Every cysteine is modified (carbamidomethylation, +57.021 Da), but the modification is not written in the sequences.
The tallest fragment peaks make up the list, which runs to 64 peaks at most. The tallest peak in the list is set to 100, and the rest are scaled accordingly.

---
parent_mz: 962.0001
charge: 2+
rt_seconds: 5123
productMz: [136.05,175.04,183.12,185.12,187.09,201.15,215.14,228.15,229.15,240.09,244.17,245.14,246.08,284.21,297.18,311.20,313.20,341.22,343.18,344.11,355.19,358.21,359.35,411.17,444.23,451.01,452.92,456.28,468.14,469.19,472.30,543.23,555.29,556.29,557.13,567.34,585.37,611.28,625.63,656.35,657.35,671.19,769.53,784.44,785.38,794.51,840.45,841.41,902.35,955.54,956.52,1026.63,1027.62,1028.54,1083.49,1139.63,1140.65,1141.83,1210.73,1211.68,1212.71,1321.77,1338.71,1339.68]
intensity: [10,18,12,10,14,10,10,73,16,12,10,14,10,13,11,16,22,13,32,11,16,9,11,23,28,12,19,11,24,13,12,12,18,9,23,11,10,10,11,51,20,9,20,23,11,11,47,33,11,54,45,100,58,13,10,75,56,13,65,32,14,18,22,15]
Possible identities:
1) GGLIDEQALADAITSGHVR | 99%
Explained intensity: 63%
Backbone bonds with an ion: 15 of 18
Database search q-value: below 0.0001
From protein: D-3-phosphoglycerate dehydrogenase (serA, I7FJ29)
Location: 233-251
Organism: Mycolicibacterium smegmatis
Stretches of unproven order: G1-L3, H17-V18
Fragment annotation: 175.04 y1, 228.15 b3, 313.20 a4, 341.22 b4, 411.17 y3, 456.28 b5, 468.14 y4, 555.29 y5, 567.34 b6-18, 585.37 b6, 656.35 y6, 657.35 y6 M+1, 769.53 y7, 784.44 b8, 785.38 b8 M+1, 840.45 y8, 841.41 y8 M+1, 955.54 y9, 1026.63 y10, 1027.62 y10 M+1, 1083.49 b11, 1139.63 y11, 1140.65 y11 M+1, 1210.73 y12, 1211.68 y12 M+1, 1338.71 y13, 1339.68 y13 M+1

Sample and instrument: The sample was prepared from Mycolicibacterium smegmatis. enzyme=trypsin. Note that the instrument was Orbitrap Fusion. Expect fragment mass errors of up to 0.5 m/z.